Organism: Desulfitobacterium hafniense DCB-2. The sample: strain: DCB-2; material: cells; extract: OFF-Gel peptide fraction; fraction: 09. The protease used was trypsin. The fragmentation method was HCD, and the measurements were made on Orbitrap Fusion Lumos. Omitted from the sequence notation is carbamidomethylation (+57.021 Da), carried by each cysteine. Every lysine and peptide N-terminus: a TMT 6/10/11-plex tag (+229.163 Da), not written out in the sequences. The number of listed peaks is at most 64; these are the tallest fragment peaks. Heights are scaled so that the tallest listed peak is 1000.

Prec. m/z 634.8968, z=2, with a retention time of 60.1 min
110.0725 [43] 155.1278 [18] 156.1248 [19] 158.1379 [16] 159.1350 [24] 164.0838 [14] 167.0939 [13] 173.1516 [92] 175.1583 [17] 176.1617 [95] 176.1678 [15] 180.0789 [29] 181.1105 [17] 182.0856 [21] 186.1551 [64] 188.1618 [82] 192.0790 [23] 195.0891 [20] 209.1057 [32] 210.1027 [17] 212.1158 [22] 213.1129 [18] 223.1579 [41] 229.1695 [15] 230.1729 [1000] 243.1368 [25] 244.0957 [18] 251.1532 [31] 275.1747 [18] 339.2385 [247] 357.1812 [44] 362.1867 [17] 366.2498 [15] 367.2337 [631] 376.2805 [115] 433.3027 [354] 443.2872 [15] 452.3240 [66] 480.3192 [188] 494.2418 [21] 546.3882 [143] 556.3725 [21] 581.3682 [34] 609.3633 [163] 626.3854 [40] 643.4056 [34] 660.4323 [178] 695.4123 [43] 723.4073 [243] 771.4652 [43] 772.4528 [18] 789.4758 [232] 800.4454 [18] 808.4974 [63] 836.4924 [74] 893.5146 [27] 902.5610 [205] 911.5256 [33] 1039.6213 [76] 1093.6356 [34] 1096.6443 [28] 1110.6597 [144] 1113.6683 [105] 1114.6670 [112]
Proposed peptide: HIENIGK [99%]
PTMs: only the fixed ones
Formula: C51[13C]8H99N13[15N]2O15
Theoretical neutral mass: 1267.7654 Da
Error: +10.7 ppm
Bonds covered: 6 of 6
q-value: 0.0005
Protein match: Formate--tetrahydrofolate ligase 1 (fhs1, Q251P8)
Position in protein: 363-369
Neutral mass: 1267.779 Da
Residues whose order the peaks leave open: none
Interpreted peaks:
m/z 376.2805: y1 +K
m/z 433.3027: y2 +G
m/z 546.3882: y3 +I
m/z 660.4323: y4 +N
m/z 789.4758: y5 +E
m/z 902.5610: y6 +I
m/z 367.2337: b1 +H
m/z 480.3192: b2 +I
m/z 609.3633: b3 +E
m/z 723.4073: b4 +N
m/z 836.4924: b5 +I
m/z 893.5146: b6 +G
m/z 643.4056: y4-NH3
m/z 771.4652: y5-H2O
m/z 772.4528: y5-NH3
m/z 339.2385: a1
m/z 452.3240: a2
m/z 581.3682: a3
m/z 695.4123: a4
m/z 808.4974: a5
m/z 626.3854: p-NH3(2+)
m/z 243.1368: internal-IE
m/z 244.0957: internal-EN
m/z 357.1812: internal-IEN
m/z 110.0725: H immonium
m/z 230.1729: intact tag